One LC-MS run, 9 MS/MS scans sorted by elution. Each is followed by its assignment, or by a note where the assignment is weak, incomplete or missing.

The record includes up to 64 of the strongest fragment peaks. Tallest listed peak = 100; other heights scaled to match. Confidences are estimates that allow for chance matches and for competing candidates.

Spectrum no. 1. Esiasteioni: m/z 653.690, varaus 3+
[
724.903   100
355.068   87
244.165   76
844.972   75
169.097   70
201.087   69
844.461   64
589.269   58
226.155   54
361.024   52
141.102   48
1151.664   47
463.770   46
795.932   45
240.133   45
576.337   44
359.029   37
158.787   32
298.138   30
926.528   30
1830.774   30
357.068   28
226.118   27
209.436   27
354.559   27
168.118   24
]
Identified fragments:
  244.165 y(2)
  926.528 y(8)
  463.770 y(8)(2+)
  1151.664 y(10)
  576.337 y(10)(2+)
  724.903 y(13)(2+)
  795.932 y(15)(2+)
  844.461 y(16)(2+)
  201.087 b(2)
  226.155 y(2)-H2O
  141.102 internal-AP-CO
  169.097 internal-AP
  240.133 internal-AAP
  298.138 internal-PAE
Plausible peptides:
1. EAAPAAPAEPKPAEEKKPK, probability 90%
PTMs: none; Bond coverage: 7 of 18; Order not fixed by the main ion series: E1-A2, P7-E9, P10-K11, P12-K17, P18-K19

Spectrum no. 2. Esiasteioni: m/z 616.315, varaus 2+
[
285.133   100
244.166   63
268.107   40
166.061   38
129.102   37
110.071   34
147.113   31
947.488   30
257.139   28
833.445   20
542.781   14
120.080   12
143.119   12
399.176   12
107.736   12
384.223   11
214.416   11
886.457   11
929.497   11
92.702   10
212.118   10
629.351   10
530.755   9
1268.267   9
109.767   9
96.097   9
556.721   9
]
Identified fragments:
  147.113 y(1)
  244.166 y(2)
  629.351 y(6)
  833.445 y(8)
  947.488 y(9)
  542.781 y(10)(2+)
  285.133 b(2)
  399.176 b(3)
  129.102 y(1)-H2O
  384.223 y(4)-H2O
  257.139 a(2)
  110.071 imm(H)
  120.080 imm(F)
Plausible peptides:
1. FHNGFQVGTPK, probability 99%
PTMs: none; Bond coverage: 6 of 10; Order not fixed by the main ion series: G4-F5, Q6-T9

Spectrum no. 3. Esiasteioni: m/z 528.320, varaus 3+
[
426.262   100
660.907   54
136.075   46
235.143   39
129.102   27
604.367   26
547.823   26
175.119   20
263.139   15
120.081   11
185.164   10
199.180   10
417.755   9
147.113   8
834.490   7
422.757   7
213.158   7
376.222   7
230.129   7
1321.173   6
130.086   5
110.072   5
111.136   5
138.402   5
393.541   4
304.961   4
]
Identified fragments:
  175.119 y(1)
  426.262 y(7)(2+)
  547.823 y(9)(2+)
  604.367 y(10)(2+)
  660.907 y(11)(2+)
  263.139 b(2)
  376.222 b(3)
  834.490 y(7)-NH3
  417.755 y(7)-NH3(2+)
  235.143 a(2)
  185.164 internal-VL-CO
  213.158 internal-VL
  136.075 imm(Y)
Plausible peptides:
1. YVLIKDPNRPVLR, probability 90%
PTMs: none; Bond coverage: 5 of 12; Order not fixed by the main ion series: Y1-V2, K5-D6, P7-L12

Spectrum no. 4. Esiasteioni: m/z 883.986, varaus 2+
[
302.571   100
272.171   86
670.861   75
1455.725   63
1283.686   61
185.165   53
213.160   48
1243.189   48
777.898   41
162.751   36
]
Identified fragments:
  272.171 y(2)
  1283.686 y(11)
  670.861 y(12)(2+)
  1455.725 y(13)
  777.898 y(14)(2+)
  213.160 b(2)
  185.165 a(2)
Plausible peptides:
1. VLVDGPSTEEQKIVPR, probability 90%
PTMs: none; Bond coverage: 5 of 15; Order not fixed by the main ion series: V1-L2, P6-V14, P15-R16

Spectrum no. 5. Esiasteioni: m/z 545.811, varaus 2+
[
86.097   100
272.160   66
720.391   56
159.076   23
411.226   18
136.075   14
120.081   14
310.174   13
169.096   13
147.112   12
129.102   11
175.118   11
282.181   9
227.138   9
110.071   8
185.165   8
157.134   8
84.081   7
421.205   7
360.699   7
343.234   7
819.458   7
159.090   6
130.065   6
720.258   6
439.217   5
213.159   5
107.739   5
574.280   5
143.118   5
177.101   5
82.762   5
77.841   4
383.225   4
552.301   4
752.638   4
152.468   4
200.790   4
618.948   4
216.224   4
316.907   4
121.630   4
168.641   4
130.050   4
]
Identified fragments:
  147.112 y(1)
  310.174 y(2)
  439.217 y(3)
  552.301 y(4)
  720.391 y(6)
  360.699 y(6)(2+)
  819.458 y(7)
  159.076 b(2)
  272.160 b(3)
  129.102 y(1)-H2O
  421.205 y(3)-H2O
  169.096 internal-PA
  185.165 internal-LV-CO
  213.159 internal-LV
  282.181 internal-PAL
  84.081 imm(K-NH3)
  86.097 imm(L/I)
  136.075 imm(Y)
Plausible peptides:
1. TGLVPALEYK, probability 99%
PTMs: none; Bond coverage: 7 of 9; Order not fixed by the main ion series: T1-G2, P5-A6

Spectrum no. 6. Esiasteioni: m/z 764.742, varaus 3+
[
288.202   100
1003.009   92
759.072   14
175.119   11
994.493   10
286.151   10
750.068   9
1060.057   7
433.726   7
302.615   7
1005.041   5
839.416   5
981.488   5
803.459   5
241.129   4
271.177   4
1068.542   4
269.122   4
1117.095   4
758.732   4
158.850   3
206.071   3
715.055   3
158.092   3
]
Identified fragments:
  175.119 y(1)
  288.202 y(2)
  803.459 y(7)
  1068.542 y(19)(2+)
  286.151 b(2)
  433.726 b(7)(2+)
  839.416 b(15)(2+)
  1003.009 b(18)(2+)
  158.092 y(1)-NH3
  271.177 y(2)-NH3
  269.122 b(2)-NH3
  994.493 b(18)-NH3(2+)
  758.732 parent-H2O(3+)
  759.072 parent-NH3(3+)
Plausible peptides:
1. REPTPERPVGPC[Carbamidomethyl]ITSVLDLR, probability 90%
PTMs: carbamidomethylation on C12; Bond coverage: 7 of 19; Order not fixed by the main ion series: P3-R7, P8-I13, T14-S15, V16-D18

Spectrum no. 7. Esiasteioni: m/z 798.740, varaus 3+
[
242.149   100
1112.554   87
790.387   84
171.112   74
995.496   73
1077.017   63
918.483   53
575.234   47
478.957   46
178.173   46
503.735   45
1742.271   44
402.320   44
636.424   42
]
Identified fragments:
  790.387 y(7)
  918.483 y(8)
  995.496 y(18)(2+)
  1077.017 y(19)(2+)
  1112.554 y(20)(2+)
  171.112 b(2)
  242.149 b(3)
Plausible peptides:
1. AVAYSGLKEEDEALKDLQEASK, probability 60%
2. anything else, probability 40%

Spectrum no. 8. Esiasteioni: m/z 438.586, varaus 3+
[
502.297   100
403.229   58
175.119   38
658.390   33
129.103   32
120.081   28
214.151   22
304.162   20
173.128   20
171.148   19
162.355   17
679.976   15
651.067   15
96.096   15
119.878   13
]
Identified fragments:
  175.119 y(1)
  304.162 y(2)
  403.229 y(3)
  502.297 y(4)
  658.390 y(6)
  173.128 a(2)
Plausible peptides:
1. ISALEAAGVVVER, probability 90%
PTMs: none; Bond coverage: 5 of 12; Order not fixed by the main ion series: I1-A7, G8-V9

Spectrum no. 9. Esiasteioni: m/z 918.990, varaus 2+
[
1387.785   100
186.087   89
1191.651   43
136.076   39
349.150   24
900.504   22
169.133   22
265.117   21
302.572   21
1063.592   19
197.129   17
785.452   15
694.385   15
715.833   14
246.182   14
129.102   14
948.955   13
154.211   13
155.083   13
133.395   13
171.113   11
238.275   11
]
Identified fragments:
  246.182 y(2)
  1063.592 y(9)
  1191.651 y(11)
  1387.785 y(13)
  694.385 y(13)(2+)
  186.087 b(2)
  349.150 b(3)
  129.102 y(1)-H2O
  169.133 internal-PV-CO
  197.129 internal-PV
  265.117 internal-YT
  136.076 imm(Y)
Plausible peptides:
1. GQYTPVGAYLAIDEIVK, probability 90%
PTMs: none; Bond coverage: 6 of 16; Order not fixed by the main ion series: G1-Q2, P5-V6, G7-A8, Y9-I15, V16-K17

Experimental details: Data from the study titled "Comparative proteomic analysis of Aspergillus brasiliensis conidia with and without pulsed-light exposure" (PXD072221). Species of origin: Aspergillus brasiliensis CBS 101740. Recorded for this sample: strain: CBS 101740; material: conidia; treatment: pulsed light; dose: 1.24 J/cm2. The proteins had been digested by trypsin. Data were collected on Q Exactive HF.